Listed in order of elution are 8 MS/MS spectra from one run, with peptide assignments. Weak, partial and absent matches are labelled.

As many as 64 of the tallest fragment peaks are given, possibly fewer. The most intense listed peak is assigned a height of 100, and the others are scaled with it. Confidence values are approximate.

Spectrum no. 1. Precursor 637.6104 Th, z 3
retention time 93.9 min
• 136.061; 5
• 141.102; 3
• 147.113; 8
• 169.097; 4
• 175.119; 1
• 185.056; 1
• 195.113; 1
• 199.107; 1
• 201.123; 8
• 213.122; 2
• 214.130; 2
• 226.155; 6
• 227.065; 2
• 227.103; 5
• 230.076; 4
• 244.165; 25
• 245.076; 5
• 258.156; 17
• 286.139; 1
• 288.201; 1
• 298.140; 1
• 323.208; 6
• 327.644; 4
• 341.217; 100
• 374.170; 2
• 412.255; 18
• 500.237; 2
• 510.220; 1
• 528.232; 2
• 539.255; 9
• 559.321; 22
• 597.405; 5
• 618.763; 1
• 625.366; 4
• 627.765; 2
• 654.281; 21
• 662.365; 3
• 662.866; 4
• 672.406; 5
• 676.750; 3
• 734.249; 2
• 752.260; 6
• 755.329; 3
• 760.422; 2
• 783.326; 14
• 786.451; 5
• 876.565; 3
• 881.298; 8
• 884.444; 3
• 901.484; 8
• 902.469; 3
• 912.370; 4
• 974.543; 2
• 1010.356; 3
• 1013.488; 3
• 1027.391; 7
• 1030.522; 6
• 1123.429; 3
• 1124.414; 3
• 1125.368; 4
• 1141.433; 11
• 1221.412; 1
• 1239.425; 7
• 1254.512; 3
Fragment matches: internal AP-CO (141.102); y1 (147.113); internal AP (169.097); internal PP (195.113); internal TP (199.107); y2-H2O (226.155); internal DE-H2O (227.065); internal DN (230.076); y2 (244.165); internal DE (245.076); b2 (258.156); y3-H2O (323.208); b6-H3PO4++ (327.644); y3 (341.217); y4 (412.255); b5-H3PO4 (539.255); y5 (559.321); b11-H3PO4++ (627.765); b6-H3PO4 (654.281); y6 (672.406); b11++ (676.750); b6-H2O (734.249); b6 (752.260); b7-H3PO4 (783.326); y7 (786.451); b7 (881.298); y8-NH3 (884.444); y8 (901.484); b8-H3PO4 (912.370); b8 (1010.356); y9-NH3 (1013.488); b9-H3PO4 (1027.391); y9 (1030.522); b9 (1125.368); b10-H3PO4 (1141.433); b10-H2O (1221.412); b10 (1239.425); b11-H3PO4 (1254.512)
Leading candidate: RTPS(+79.97)DDEEDNLFAPPK (90%); else RT(+79.97)PSDDEEDNLFAPPK (5%)
PTMs: phosphorylation on S4; Monoisotopic mass: 1909.8095 Da; Explained intensity: 84%; Bonds covered: 11 of 15; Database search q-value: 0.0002

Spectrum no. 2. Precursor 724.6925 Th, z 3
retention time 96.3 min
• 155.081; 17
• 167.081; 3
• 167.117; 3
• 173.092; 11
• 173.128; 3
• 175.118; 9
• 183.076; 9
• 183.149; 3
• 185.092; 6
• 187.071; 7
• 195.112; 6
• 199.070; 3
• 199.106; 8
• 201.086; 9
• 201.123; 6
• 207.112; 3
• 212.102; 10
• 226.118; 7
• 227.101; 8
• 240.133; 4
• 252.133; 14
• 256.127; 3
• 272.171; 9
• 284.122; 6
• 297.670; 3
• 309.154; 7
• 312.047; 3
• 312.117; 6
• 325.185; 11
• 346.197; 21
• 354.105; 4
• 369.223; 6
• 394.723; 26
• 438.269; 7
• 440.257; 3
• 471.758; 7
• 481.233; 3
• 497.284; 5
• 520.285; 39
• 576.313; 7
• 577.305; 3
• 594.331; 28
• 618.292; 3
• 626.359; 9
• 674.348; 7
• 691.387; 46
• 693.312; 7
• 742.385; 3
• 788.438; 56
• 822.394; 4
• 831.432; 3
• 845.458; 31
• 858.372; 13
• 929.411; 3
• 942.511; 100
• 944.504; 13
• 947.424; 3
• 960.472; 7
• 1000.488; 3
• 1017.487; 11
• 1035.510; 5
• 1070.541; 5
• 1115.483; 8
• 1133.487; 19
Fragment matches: internal GP (155.081); internal PS-H2O (167.081); internal PP-CO (167.117); internal AE-CO (173.092); internal LS-CO (173.128); y1 (175.118); internal AE-H2O (183.076); a2 (183.149); internal PS (185.092); internal EG (187.071); internal PP (195.112); internal AE (201.086); internal LS (201.123); internal PN (212.102); internal GPA (226.118); internal GPP (252.133); internal PSA (256.127); y2 (272.171); internal EGP (284.122); y6++ (297.670); internal GPPG (309.154); b3 (325.185); y7++ (346.197); y8++ (394.723); b4 (438.269); y4 (440.257); y10++ (471.758); y5 (497.284); y11++ (520.285); y6-NH3 (577.305); y6 (594.331); y7 (691.387); y8 (788.438); y9 (845.458); b8-H2O (858.372); b9-H2O (929.411); y10 (942.511); b9 (947.424); b11-H3PO4 (1035.510); b11 (1133.487)
Leading candidate: LPNLSS(+79.97)PSAEGPPGPPPGPAPR (65%); else LPNLS(+79.97)SPSAEGPPGPPPGPAPR (20%)

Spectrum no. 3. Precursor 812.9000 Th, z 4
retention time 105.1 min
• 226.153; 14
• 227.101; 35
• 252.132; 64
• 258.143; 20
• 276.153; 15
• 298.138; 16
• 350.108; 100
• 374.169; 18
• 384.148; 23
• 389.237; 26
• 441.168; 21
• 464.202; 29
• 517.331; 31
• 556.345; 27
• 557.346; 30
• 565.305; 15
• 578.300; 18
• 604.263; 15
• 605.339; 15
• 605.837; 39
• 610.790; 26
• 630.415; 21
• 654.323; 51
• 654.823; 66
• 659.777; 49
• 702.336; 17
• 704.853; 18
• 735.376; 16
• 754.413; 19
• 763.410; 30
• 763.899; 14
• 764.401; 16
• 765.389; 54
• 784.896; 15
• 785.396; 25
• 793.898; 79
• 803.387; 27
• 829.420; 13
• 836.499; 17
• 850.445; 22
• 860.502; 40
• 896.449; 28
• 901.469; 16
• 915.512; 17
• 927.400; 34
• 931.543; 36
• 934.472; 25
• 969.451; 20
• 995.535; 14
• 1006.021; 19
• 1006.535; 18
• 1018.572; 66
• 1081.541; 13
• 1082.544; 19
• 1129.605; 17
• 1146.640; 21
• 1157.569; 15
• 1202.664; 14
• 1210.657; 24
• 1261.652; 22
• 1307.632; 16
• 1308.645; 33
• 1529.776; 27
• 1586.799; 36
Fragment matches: y2-H2O (258.143); y2 (276.153); internal PAT(+79.97) (350.108); internal PGND (384.148); y3 (389.237); y4 (517.331); y10-NH3++ (565.305); y5 (630.415); y14++ (765.389); y15-H2O++ (784.896); y15-NH3++ (785.396); y15++ (793.898); y16++ (850.445); y7 (860.502); y8 (931.543); y19++ (1006.021); y9 (1018.572); y10-NH3 (1129.605); y10 (1146.640); y11 (1261.652); y14 (1529.776); y15 (1586.799)
Leading candidate: NVPAT(+79.97)PPRTGS(+79.97)PLTIGPGNDQSATEIKIEK (75%); else NVPATPPRT(+79.97)GS(+79.97)PLTIGPGNDQSATEIKIEK (10%); else NVPAT(+79.97)PPRT(+79.97)GSPLTIGPGNDQSATEIKIEK (5%)

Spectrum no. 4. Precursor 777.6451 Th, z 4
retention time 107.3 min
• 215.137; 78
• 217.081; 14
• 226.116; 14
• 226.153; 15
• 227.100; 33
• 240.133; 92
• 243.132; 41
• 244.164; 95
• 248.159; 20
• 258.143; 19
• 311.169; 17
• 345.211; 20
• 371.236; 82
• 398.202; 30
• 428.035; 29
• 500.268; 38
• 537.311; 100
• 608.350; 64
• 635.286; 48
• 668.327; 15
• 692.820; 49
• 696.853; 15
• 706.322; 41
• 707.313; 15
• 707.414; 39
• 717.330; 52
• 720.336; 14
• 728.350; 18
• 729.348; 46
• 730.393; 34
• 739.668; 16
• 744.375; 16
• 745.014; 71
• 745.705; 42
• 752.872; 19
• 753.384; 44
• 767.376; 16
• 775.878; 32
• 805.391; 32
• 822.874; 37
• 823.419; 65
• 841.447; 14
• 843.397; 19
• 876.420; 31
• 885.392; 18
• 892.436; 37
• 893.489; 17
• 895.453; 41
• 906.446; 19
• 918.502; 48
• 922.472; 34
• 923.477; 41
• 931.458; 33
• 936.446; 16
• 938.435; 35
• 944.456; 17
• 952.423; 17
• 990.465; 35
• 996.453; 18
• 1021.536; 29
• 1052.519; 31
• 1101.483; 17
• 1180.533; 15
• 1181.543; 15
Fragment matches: a2 (215.137); internal APA (240.133); b2 (243.132); internal APAA (311.169); b3 (371.236); b4 (500.268); y5-H3PO4 (537.311); y6-H3PO4 (608.350); y5 (635.286); b12++ (696.853); y6 (706.322); y7-H3PO4 (707.414); y15-H3PO4++ (730.393); b14-NH3++ (767.376); b14++ (775.878); y7 (805.391); b7 (841.447); y8 (876.420); b17++ (895.453); b18-NH3++ (922.472); y19++ (944.456); y9 (990.465); y10-H3PO4 (1021.536); y10-H2O (1101.483)
Leading candidate: LEKEIEVLEHGDSAPAAAKENAVAPS(+79.97)PVR (90%)
PTMs: phosphorylation on S26; Monoisotopic mass: 3106.5336 Da; Explained intensity: 45%; Bonds covered: 13 of 28; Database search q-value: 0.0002; Source protein: Paralemmin-1 (PALM, A0A1D5Q535)

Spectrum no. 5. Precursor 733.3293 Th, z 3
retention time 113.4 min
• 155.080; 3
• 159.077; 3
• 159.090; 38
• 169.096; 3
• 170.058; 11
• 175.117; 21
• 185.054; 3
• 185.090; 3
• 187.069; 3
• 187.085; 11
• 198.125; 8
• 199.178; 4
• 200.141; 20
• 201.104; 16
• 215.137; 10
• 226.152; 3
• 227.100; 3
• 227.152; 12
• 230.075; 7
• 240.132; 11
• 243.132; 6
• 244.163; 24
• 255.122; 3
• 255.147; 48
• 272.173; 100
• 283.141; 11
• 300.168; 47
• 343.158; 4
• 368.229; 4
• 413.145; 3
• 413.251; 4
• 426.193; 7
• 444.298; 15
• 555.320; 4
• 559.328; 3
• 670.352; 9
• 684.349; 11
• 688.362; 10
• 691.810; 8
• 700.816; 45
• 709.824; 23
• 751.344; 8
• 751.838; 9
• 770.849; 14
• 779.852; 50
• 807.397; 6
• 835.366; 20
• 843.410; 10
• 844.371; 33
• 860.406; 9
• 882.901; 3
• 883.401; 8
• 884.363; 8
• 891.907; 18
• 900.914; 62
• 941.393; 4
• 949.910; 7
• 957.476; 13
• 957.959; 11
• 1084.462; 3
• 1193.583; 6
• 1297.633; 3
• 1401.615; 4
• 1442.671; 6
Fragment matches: internal SA (159.077); Imm-W (159.090); y1 (175.117); internal PS (185.090); internal EG (187.069); internal LE-CO (215.137); internal LE (243.132); a2 (272.173); b2 (300.168); internal PSSA (343.158); b3 (413.251); y3 (444.298); y4 (559.328); y5-H2O (670.352); y5 (688.362); y13-H2O++ (700.816); y13++ (709.824); y14-H3PO4++ (751.344); y15-H3PO4++ (779.852); y16-H3PO4++ (844.371); y7 (860.406); y16-H2O++ (884.363); y17-H3PO4++ (900.914); y17-NH3++ (941.393); y17++ (949.910); y13-NH3 (1401.615)
Leading candidate: WLLEGT(+79.97)PSSASEGDEDLRR (90%)
PTMs: phosphorylation on T6; Monoisotopic mass: 2196.9689 Da; Explained intensity: 59%; Bonds covered: 8 of 18; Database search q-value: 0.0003

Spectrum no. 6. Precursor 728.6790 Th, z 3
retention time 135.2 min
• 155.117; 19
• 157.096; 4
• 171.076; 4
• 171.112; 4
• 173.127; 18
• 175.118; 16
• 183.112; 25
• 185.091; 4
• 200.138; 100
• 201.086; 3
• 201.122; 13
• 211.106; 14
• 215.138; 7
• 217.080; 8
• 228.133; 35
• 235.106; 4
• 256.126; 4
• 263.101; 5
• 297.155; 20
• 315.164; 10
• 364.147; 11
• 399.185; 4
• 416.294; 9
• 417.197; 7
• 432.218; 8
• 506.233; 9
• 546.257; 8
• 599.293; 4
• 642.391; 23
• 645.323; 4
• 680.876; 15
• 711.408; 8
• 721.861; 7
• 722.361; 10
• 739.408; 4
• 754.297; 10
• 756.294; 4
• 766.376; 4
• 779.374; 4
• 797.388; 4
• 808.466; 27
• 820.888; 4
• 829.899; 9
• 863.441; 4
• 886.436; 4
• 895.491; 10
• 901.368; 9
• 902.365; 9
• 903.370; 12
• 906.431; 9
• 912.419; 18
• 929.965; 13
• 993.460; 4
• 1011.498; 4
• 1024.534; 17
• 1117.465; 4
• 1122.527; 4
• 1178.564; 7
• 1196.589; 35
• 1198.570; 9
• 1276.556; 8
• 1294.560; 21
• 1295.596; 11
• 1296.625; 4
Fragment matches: internal VG (157.096); internal LS-CO (173.127); internal LS-H2O (183.112); internal SP (185.091); a2 (200.138); internal LS (201.122); b2-NH3 (211.106); internal LT (215.138); internal TD (217.080); b2 (228.133); internal DF-CO (235.106); internal DF (263.101); b3-H2O (297.155); b3 (315.164); internal TDF (364.147); y3 (416.294); internal SLTD (417.197); y5 (642.391); y6-H3PO4 (711.408); y13-H3PO4++ (721.861); y13-H3PO4++ iso1 (722.361); y14-H3PO4++ (779.374); y7-H3PO4 (808.466); y15-H3PO4++ (829.899); y16-H3PO4++ (886.436); y8-H3PO4 (895.491); y7 (906.431); y17-H3PO4++ (929.965); y8 (993.460); y9-H3PO4 (1024.534); y9 (1122.527); y11-H3PO4 (1196.589); y11-H2O (1276.556); y11 (1294.560)
Leading candidate: NLSLTDFVGDESPS(+79.97)PERLK (99%)
PTMs: phosphorylation on S14; Monoisotopic mass: 2183.0147 Da; Explained intensity: 70%; Bonds covered: 8 of 18; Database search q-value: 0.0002; Source protein: Protein prune homolog 2 (PRUNE2, A0A1D5QMC1)

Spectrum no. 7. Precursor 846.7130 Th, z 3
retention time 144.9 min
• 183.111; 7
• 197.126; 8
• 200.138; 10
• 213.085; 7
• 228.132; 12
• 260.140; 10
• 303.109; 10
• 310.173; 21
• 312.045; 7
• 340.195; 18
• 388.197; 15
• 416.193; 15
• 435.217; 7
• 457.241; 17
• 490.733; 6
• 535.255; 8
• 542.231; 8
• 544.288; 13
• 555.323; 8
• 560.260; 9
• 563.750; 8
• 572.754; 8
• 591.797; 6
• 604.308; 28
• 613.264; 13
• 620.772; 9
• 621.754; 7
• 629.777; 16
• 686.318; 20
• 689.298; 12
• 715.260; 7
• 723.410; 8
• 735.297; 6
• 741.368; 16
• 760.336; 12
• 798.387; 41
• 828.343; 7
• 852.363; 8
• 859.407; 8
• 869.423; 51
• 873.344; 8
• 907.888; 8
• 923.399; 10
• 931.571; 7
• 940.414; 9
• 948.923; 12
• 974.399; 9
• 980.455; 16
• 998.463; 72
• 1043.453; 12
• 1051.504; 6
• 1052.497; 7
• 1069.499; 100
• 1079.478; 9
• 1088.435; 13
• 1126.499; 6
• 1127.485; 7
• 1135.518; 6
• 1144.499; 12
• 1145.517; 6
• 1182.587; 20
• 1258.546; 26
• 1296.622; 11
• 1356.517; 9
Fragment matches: a3 (200.138); b3 (228.132); internal MK (260.140); y2 (310.173); a5 (388.197); b5 (416.193); y7++ (435.217); y3 (457.241); y8-H2O++ (490.733); y9++ (535.255); b6 (544.288); b12-H3PO4++ (572.754); y10++ (591.797); y4 (604.308); b13-H3PO4++ (629.777); b14-H3PO4++ (686.318); b14++ (735.297); y5 (741.368); y6 (798.387); b9 (859.407); y7 (869.423); y17-H3PO4++ (948.923); y8-H2O (980.455); y8 (998.463); b11-H3PO4 (1043.453); y9-H2O (1051.504); y9 (1069.499); y19++ (1127.485); y21-H3PO4++ (1135.518); b12-H3PO4 (1144.499); y10 (1182.587); b13-H3PO4 (1258.546); y11 (1296.622); b13 (1356.517)
Leading candidate: GIGGMKPSMS(+79.97)DTNLAEAGHFFYK (80%); else GIGGMKPS(+79.97)MSDTNLAEAGHFFYK (10%)

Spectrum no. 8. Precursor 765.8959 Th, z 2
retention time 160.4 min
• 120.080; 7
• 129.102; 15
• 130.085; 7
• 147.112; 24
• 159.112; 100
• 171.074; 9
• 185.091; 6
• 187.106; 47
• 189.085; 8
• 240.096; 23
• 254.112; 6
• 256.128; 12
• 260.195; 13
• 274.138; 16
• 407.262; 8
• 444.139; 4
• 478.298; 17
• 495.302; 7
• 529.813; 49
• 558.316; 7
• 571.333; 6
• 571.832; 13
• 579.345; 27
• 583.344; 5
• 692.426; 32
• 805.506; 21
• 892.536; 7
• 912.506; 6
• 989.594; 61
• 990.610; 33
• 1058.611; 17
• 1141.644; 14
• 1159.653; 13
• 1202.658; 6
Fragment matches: Imm-F (120.080); y1-H2O (129.102); y1-NH3 (130.085); y1 (147.112); a2 (159.112); internal ST-H2O (171.074); internal PS (185.091); b2 (187.106); internal ST (189.085); b3-H2O (256.128); y2 (260.195); b3 (274.138); y3 (407.262); y4 (478.298); y9++ (495.302); y10-H3PO4++ (529.813); y5 (579.345); internal PSILTA (583.344); y6 (692.426); y7 (805.506); y8 (892.536); y9 (989.594); y10-H3PO4 (1058.611); y11-H3PO4 (1159.653)
Leading candidate: SVSTS(+79.97)PSILTAFLK (99%)
PTMs: phosphorylation on S5; Monoisotopic mass: 1529.7742 Da; Explained intensity: 82%; Bonds covered: 11 of 13

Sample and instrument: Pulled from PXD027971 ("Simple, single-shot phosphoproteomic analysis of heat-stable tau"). Organisms in this study: Macaca mulatta and Rattus norvegicus. Sample details: material: dorsolateral prefrontal cortex; time: 25.3 years of age; age group: aged; extract: heat-stable fraction, TiO2 phosphopeptide enrichment. Peptides were produced with trypsin as the protease. The instrument in this experiment was Q Exactive.